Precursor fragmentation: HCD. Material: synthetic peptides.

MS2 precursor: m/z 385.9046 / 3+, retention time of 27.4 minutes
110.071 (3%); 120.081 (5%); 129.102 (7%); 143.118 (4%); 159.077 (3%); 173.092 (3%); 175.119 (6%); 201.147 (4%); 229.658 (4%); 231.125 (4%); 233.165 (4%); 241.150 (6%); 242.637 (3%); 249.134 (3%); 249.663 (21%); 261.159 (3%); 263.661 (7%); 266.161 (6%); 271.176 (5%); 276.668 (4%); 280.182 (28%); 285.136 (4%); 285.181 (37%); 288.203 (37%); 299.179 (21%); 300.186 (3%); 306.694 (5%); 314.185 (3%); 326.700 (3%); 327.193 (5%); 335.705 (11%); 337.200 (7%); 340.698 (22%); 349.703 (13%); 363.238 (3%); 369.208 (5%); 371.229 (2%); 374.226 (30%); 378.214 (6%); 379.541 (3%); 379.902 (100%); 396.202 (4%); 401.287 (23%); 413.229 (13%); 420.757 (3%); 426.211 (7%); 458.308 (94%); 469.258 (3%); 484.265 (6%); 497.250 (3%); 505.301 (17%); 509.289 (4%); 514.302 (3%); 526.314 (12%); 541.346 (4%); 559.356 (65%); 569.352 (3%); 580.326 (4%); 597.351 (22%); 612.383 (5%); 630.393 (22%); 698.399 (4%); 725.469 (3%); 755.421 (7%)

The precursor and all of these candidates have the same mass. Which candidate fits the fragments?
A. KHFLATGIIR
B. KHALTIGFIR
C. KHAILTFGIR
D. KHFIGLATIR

Choose A, KHFLATGIIR. b and y ion matches: 20 for A, 5 for B, 5 for C and 8 for D.

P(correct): 99%
Interpreted peaks:
Imm-H 110.071
Imm-F 120.081
internal-TG 159.077
internal-AT 173.092
y1 175.119
y3(2+) 201.147
y4(2+) 229.658
internal-FL-CO 233.165
b2-NH3 249.134
internal-FL 261.159
b4(2+) 263.661
b2 266.161
y2-NH3 271.176
y5(2+) 280.182
internal-HF 285.136
y2 288.203
b5(2+) 299.179
y6-H2O(2+) 306.694
b6-H2O(2+) 340.698
b6(2+) 349.703
y7-H2O(2+) 363.238
b7-H2O(2+) 369.208
b7(2+) 378.214
parent-H2O(3+) 379.902
b3-NH3 396.202
y3 401.287
b3 413.229
y4 458.308
internal-HFLA 469.258
y9-H2O(2+) 505.301
b4-NH3 509.289
y9(2+) 514.302
b4 526.314
y5-H2O 541.346
y5 559.356
a5 569.352
b5-NH3 580.326
b5 597.351
y6-H2O 612.383
y6 630.393
b6 698.399
y7-H2O 725.469
b7 755.421